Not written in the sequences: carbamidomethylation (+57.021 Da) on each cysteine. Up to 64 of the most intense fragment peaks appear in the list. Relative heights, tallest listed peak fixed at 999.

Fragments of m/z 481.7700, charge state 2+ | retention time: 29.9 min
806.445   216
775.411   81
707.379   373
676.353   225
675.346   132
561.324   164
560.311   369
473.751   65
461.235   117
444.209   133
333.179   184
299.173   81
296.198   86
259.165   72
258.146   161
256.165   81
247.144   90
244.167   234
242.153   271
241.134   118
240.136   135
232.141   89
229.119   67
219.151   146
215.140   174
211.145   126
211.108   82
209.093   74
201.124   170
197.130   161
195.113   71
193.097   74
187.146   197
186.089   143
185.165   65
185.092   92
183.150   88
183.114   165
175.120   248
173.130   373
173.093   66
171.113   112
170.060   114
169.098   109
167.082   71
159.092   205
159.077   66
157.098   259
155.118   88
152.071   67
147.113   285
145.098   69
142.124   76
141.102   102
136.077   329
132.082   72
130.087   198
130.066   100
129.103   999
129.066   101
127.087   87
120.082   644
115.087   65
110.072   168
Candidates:
- GVVFVQGEK [0.99]
Mods: none
Elemental formula: C44H71N11O13
Precursor mass error: +2.2 ppm
Protein: Tuftelin-interacting protein 11 (TFIP11, Q9UBB9)
Location: 814-822
Assigned peaks:
806.445   216 (y7)
775.411   81 (?)
707.379   373 (y6)
676.353   225 (?)
675.346   132 (?)
561.324   164 (?)
560.311   369 (y5)
473.751   65 (?)
461.235   117 (y4)
444.209   133 (y4-NH3)
333.179   184 (y3)
299.173   81 (?)
296.198   86 (?)
259.165   72 (?)
258.146   161 (y2-H2O)
256.165   81 (b3)
247.144   90 (?)
244.167   234 (?)
242.153   271 (?)
241.134   118 (?)
240.136   135 (?)
232.141   89 (?)
229.119   67 (?)
219.151   146 (?)
215.140   174 (?)
211.145   126 (?)
211.108   82 (?)
209.093   74 (?)
201.124   170 (?)
197.130   161 (?)
195.113   71 (?)
193.097   74 (?)
187.146   197 (?)
186.089   143 (?)
185.165   65 (?)
185.092   92 (?)
183.150   88 (?)
183.114   165 (?)
175.120   248 (?)
173.130   373 (?)
173.093   66 (?)
171.113   112 (?)
170.060   114 (?)
169.098   109 (?)
167.082   71 (?)
159.092   205 (?)
159.077   66 (?)
157.098   259 (b2)
155.118   88 (?)
152.071   67 (?)
147.113   285 (y1)
145.098   69 (?)
142.124   76 (?)
141.102   102 (?)
136.077   329 (?)
132.082   72 (?)
130.087   198 (y1-NH3)
130.066   100 (?)
129.103   999 (a2)
129.066   101 (?)
127.087   87 (?)
120.082   644 (immonium F)
115.087   65 (?)
110.072   168 (?)

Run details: Species: Homo sapiens. Enzymatic digestion was performed using trypsin. The fragmentation method was HCD, and the measurements were made on Q Exactive.